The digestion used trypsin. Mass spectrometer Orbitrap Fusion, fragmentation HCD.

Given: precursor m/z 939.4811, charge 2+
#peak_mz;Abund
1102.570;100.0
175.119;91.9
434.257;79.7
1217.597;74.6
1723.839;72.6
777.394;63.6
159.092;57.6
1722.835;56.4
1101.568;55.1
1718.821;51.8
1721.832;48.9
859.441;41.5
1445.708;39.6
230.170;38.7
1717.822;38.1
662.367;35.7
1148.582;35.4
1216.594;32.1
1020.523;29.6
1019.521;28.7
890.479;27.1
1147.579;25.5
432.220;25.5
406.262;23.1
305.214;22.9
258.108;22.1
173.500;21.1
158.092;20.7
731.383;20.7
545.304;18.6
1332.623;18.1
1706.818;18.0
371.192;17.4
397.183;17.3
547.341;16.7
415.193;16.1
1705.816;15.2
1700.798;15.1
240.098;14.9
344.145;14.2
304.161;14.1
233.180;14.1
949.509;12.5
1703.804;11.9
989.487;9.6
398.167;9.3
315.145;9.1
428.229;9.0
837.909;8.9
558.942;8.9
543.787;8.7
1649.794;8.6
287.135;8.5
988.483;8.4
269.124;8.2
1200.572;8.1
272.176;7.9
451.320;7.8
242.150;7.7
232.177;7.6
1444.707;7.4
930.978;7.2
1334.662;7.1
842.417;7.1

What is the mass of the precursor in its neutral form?
Evaluating 2 × (m/z − 1.00728) gives 1876.948 Da.

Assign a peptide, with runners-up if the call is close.
[TMTpro]-ELDDLEQWIQER (confident, 99%)

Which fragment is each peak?
175.119 is y_1, 304.161 is y_2, 432.220 is y_3, 545.304 is y_4, 731.383 is y_5, 859.441 is y_6, 988.483 is y_7, 1101.568 is y_8, 1216.594 is y_9, 1444.707 is y_11, 434.257 is b_1, 547.341 is b_2, 662.367 is b_3, 777.394 is b_4, 890.479 is b_5, 1019.521 is b_6, 1147.579 is b_7, 158.092 is y_1-NH3, 287.135 is y_2-NH3, 415.193 is y_3-NH3, 842.417 is y_6-NH3, 406.262 is a_1, 240.098 is internal-EQ-H2O, 242.150 is internal-IQ, 258.108 is internal-EQ, 315.145 is internal-QW, 344.145 is internal-LDD, 371.192 is internal-LEQ, 428.229 is internal-QWI, 159.092 is imm(W), 305.214 is intact tag, 989.487 is y_7 M+1, 1020.523 is b_6 M+1, 1148.582 is b_7 M+1

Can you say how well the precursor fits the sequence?
Theoretical m/z = 939.4818, thus error = -0.8 ppm.